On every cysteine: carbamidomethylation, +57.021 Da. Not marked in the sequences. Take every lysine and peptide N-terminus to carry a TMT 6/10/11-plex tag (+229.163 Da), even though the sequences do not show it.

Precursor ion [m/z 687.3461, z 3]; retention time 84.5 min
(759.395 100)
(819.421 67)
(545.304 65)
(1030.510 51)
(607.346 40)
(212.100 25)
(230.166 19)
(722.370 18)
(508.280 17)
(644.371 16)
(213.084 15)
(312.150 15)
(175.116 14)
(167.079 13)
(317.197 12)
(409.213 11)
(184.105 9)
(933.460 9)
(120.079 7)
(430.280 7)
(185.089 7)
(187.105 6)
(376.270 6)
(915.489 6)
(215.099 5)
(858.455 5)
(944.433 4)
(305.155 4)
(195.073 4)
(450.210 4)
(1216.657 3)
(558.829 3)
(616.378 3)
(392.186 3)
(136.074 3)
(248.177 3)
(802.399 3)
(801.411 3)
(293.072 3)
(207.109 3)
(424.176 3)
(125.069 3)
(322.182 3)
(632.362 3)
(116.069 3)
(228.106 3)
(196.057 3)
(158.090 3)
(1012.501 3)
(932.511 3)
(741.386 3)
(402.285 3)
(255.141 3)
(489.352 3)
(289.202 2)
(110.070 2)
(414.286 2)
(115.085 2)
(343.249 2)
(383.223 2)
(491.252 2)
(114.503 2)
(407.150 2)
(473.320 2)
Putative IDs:
1) SLDVDVGDPNPDVVSFR (99%)
Formula: C87[13C]4H143N22[15N]O31
Theoretical neutral mass: 2059.0425 Da
Error: -12.6 ppm
Intensity explained: 87%
Backbone bonds with an ion: 16 of 16
Protein: Dual specificity calcium/calmodulin-dependent 3',5'-cyclic nucleotide phosphodiesterase 1B (Pde1b, Q01065)
Position in protein: 465-481
Cleavage: one end was not made by the enzyme
Labelled peaks: 175.116 (y1) | 322.182 (y2) | 409.213 (y3) | 508.280 (y4) | 607.346 (y5) | 722.370 (y6) | 819.421 (y7) | 933.460 (y8) | 317.197 (b1) | 430.280 (b2) | 545.304 (b3) | 644.371 (b4) | 759.395 (b5) | 858.455 (b6) | 915.489 (b7) | 1030.510 (b8) | 158.090 (y1-NH3) | 305.155 (y2-NH3) | 392.186 (y3-NH3) | 491.252 (y4-NH3) | 801.411 (y7-H2O) | 802.399 (y7-NH3) | 741.386 (b5-H2O) | 1012.501 (b8-H2O) | 289.202 (a1) | 402.285 (a2) | 616.378 (a4) | 184.105 (internal-PN-CO) | 185.089 (internal-DP-CO) | 187.105 (internal-VS) | 212.100 (internal-PN) | 213.084 (internal-DP) | 215.099 (internal-DV) | 312.150 (internal-PDV) | 424.176 (internal-DPNP) | 120.079 (immonium F) | 230.166 (intact tag)

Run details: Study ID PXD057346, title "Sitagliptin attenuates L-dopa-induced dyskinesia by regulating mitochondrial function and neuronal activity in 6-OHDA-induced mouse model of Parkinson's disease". Species: Mus musculus. Sample details: run type: fraction series; material: striatum; mixed conditions: vehicle + L-dopa and sitagliptin + L-dopa; fraction: fraction 07. The protease here was trypsin. MS/MS on Orbitrap Exploris 240, fragmentation by HCD.